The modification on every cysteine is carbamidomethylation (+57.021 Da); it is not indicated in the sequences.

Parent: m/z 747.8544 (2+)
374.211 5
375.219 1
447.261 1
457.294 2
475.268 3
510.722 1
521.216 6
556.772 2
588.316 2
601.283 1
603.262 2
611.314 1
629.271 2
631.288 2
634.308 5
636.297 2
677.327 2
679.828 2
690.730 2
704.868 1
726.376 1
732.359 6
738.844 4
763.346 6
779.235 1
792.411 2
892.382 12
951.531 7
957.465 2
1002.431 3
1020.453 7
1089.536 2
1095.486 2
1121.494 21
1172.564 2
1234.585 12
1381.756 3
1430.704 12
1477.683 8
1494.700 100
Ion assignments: parent+ 1494.700, y9+ 1121.494, y7+ 892.382, y10+ 1234.585, y8+ 1020.453, y6+ 763.346, y4+ 521.216, b6+ 732.359, b3+ 374.211, y5+ 634.308, parent-H2O++ 738.844, y8-H2O+ 1002.431, b8-NH3+ 957.465, y8++ 510.722
Proposed peptide: M(ox)ILTQEEIDACR
Confidence: 99%
Elemental formula: C60H103N17O23S2
Error: +5.9 ppm
Intensity explained: 73%
Bonds covered: 7 of 11
Protein match: Calmodulin (AM588_10005789, W2MCN4)
Location: 1-12
Residues the ladder does not order: M1-I2, D9-R12

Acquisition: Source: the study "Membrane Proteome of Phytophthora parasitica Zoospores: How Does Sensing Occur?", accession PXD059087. The sample derives from Phytophthora nicotianae. Sample conditions: material: zoospore flagella membrane fraction; time: zoospore stage; medium: V8 liquid medium, then 2% water agar for 7 days, zoospores released in water; extract: membrane-enriched (Mem-PER), SDS-PAGE gel band in-gel tryptic digest. Digest: trypsin. MS used: timsTOF Pro.